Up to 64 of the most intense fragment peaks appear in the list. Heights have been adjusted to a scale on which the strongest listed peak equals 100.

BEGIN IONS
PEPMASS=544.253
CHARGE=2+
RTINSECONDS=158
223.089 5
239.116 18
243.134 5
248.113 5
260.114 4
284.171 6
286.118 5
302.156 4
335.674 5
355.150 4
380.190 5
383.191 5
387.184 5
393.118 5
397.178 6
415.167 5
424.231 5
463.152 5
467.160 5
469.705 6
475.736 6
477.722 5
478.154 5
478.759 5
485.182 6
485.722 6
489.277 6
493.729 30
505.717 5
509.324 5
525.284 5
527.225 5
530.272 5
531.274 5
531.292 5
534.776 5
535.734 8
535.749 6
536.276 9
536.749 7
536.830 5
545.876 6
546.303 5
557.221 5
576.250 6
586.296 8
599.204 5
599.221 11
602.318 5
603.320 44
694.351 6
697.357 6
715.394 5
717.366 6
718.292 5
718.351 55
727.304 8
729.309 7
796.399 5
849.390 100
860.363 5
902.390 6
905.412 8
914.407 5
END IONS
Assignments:
m/z 489.277: y4
m/z 603.320: y5
m/z 718.351: y6
m/z 849.390: y7
m/z 493.729: y8 2+
m/z 239.116: b2
m/z 485.182: b4
m/z 599.221: b5
m/z 586.296: y5-NH3
m/z 535.734: prec-NH3 2+
Candidates: {"THMDNVNTR": "confident"}
Modifications: none
Molecular formula: C42H70N16O16S
Share of listed intensity explained: 50%
Bonds covered: 5 of 8
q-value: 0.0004
Precursor neutral mass: 1086.491 Da

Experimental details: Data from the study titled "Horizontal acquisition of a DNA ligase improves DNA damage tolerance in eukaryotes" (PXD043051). The specimen is from Adineta vaga. Sample conditions: material: whole animal soluble protein extract. The digestion used trypsin. Instrument = timsTOF Pro.